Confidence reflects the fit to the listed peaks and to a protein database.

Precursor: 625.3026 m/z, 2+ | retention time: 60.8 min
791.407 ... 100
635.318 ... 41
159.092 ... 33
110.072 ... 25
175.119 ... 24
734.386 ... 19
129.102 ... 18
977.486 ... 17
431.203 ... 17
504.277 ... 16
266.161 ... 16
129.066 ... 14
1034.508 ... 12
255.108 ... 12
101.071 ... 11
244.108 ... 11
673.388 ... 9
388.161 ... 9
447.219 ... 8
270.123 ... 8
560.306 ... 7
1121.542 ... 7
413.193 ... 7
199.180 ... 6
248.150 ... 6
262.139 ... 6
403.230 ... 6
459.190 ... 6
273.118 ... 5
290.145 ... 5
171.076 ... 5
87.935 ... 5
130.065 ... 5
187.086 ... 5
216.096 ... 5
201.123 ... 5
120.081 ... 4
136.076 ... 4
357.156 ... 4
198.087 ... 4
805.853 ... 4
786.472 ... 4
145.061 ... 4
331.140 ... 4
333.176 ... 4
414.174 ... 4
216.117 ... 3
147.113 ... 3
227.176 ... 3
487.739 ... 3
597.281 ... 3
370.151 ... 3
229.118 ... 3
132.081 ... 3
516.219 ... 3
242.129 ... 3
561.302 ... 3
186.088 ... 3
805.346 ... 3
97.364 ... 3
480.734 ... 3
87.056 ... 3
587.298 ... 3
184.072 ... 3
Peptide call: GASGWGVMTLDR (prob. 0.99)
Precursor mass error: -1.2 ppm; Intensity explained: 62%; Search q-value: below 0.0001; From protein: Probable cytosol aminopeptidase (pepA, A1B0H0); Protein positions: 512-523; Organism: Paracoccus denitrificans; Residues the ladder does not order: G1-A2
What each peak is: 175.12 [y1], 290.15 [y2], 403.23 [y3], 504.28 [y4], 635.32 [y5], 734.39 [y6], 791.41 [y7], 977.49 [y8], 1034.51 [y9], 1121.54 [y10], 129.07 [b2], 216.10 [b3], 273.12 [b4], 516.22 [b6], 480.73 [y8-NH3++], 198.09 [b3-H2O], 255.11 [b4-H2O], 597.28 [b7-H2O], 101.07 [a2], 145.06 [internal-SG], 201.12 [internal-LD-CO], 229.12 [internal-LD], 244.11 [internal-GW], 331.14 [internal-SGW], 388.16 [internal-SGWG], 159.09 [W immonium]
Likely also present: HKPTFTPHMDMGDNVIIINADK [z=4] - 147.11 [y1], 262.14 [y2], 266.16 [b2], 333.18 [y3], 447.22 [y4], 560.31 [y5], 673.39 [y6], 786.47 [y7]

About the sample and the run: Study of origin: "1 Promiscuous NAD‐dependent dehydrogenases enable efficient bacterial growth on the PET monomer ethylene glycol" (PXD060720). Sample: Paracoccus denitrificans SD1. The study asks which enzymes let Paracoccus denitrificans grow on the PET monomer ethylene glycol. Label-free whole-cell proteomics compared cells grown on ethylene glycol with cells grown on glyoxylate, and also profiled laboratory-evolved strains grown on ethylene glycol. Conditions of this sample: material: cells. The sample was digested using trypsin. Which instrument and fragmentation? Orbitrap Exploris 480 and HCD.